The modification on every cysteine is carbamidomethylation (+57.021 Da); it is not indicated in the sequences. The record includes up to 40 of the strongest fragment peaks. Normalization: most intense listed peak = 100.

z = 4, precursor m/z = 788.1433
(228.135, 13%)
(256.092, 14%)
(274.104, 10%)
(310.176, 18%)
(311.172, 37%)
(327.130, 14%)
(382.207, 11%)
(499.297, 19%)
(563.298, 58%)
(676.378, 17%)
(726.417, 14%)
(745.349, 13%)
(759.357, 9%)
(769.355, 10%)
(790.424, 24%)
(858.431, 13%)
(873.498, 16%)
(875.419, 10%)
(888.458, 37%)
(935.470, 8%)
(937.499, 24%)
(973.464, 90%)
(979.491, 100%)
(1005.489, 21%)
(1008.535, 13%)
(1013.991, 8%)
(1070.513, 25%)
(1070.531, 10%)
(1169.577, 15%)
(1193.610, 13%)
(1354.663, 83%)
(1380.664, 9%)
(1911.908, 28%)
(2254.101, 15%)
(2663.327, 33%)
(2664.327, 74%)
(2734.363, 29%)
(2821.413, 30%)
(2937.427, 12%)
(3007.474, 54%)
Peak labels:
| m/z | ion |
|---|---|
| 310.176 | y(2)+ |
| 769.355 | y(6)+ |
| 979.491 | y(8)+ |
| 2663.327 | y(24)+ |
| 2734.363 | y(25)+ |
| 2821.413 | y(26)+ |
| 3007.474 | y(28)+ |
| 256.092 | internal ADS-H2O |
| 274.104 | internal ADS |
| 311.172 | internal NPV |
| 382.207 | internal ANPV |
| 2664.327 | y(24)+ 13C |
ID: AAADSAPEANLLIIANPVNSTVPICAEVYK plus a calcium ion in place of two protons (+37.947 Da), site not determined
ID confidence: tentative

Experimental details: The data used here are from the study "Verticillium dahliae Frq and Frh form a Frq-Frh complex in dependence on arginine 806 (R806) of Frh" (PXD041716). The sample is from Verticillium dahliae JR2. Sample conditions: strain: JR2; material: mycelium; medium: simulated xylem medium; time: 2 days; extract: GFP pull-down eluate. Protein digestion was performed with trypsin. These spectra were measured on Q Exactive HF. Where isotope peaks gave a fragment's charge, it was converted to its singly charged m/z.